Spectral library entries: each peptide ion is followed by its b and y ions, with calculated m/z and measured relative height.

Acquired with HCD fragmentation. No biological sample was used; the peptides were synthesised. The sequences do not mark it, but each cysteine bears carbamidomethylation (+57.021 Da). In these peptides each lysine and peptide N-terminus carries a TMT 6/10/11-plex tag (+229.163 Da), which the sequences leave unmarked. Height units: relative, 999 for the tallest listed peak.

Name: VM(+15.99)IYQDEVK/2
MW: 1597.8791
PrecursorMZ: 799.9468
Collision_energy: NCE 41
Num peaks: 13
329.239 999 b1
376.276 949 y1
475.344 490 y2
476.274 330 b2
589.358 80 b3
604.387 639 y3
719.414 300 y4
752.421 60 b4
847.472 200 y5
995.507 60 b6
1010.536 390 y6
1123.620 130 y7
1223.618 20 b8

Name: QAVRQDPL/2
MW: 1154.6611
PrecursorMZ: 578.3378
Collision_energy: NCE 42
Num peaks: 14
229.155 200 y2
342.721 170 b4^2
344.182 20 y3
358.229 120 b1
406.751 60 b5^2
429.266 220 b2
464.264 999 b6^2
512.790 10 b7^2
528.334 160 b3
684.435 30 b4
727.410 10 y6
798.447 30 y7
812.494 10 b5
927.521 20 b6

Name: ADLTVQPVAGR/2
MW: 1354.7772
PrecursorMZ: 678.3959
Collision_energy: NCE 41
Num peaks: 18
175.119 460 y1
232.140 110 y2
301.207 240 b1
303.178 140 y3
402.246 30 y4
416.234 999 b2
499.299 390 y5
529.318 320 b3
627.357 100 y6
630.366 819 b4
726.426 120 y7
729.434 440 b5
827.473 150 y8
857.493 460 b6
940.557 470 y9
954.546 10 b7
1053.614 20 b8
1055.584 130 y10

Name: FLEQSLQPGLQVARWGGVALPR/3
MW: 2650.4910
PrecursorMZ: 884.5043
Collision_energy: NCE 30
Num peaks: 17
175.119 333 y1
377.239 666 b1
490.323 333 b2
619.365 666 b3
747.424 333 b4
788.957 666 y15^2
834.456 333 b5
852.986 666 y16^2
855.484 333 y8
947.540 333 b6
953.044 333 y18^2
1017.074 666 y19^2
1075.599 999 b7
1081.595 666 y20^2
1134.129 333 b19^2
1138.137 666 y21^2
1190.671 333 b20^2

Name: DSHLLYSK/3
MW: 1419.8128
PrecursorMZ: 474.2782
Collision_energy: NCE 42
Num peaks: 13
285.148 539 b3^2
341.690 70 b4^2
345.197 300 b1
376.276 410 y1
398.232 10 b5^2
432.229 629 b2
463.308 569 y2
523.279 40 b7^2
569.288 999 b3
626.371 470 y3
682.372 80 b4
739.455 170 y4
852.539 10 y5

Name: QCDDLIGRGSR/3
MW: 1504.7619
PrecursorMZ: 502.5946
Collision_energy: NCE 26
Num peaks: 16
175.119 40 y1
266.651 10 y5^2
319.172 20 y3
323.193 20 y6^2
358.229 30 b1
379.735 999 y7^2
437.249 500 y8^2
518.259 10 b2
532.295 20 y5
574.777 30 y10^2
594.306 20 b8^2
633.286 230 b3
666.332 60 b10^2
748.313 470 b4
861.397 100 b5
974.481 10 b6

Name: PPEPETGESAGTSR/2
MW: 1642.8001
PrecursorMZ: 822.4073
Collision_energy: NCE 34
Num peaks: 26
175.119 310 y1
262.151 70 y2
327.223 130 b1
363.199 20 y3
420.220 70 y4
424.276 20 b2
491.257 70 y5
546.252 20 y11^2
553.318 999 b3
578.289 460 y6
650.371 20 b4
707.332 20 y7
764.353 80 y8
779.414 250 b5
865.401 260 y9
880.461 80 b6
937.483 50 b7
994.444 20 y10
1066.525 240 b8
1091.496 679 y11
1153.557 80 b9
1220.539 40 y12
1224.595 80 b10
1281.616 60 b11
1317.592 470 y13
1382.664 30 b12

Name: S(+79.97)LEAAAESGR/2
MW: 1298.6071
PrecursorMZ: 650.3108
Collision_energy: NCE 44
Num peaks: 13
175.119 999 y1
232.140 100 y2
319.172 519 y3
397.169 60 b1
448.215 80 y4
519.252 90 y5
590.289 70 y6
639.295 50 b3
661.326 300 y7
710.332 120 b4
781.369 80 b5
790.369 140 y8
903.453 110 y9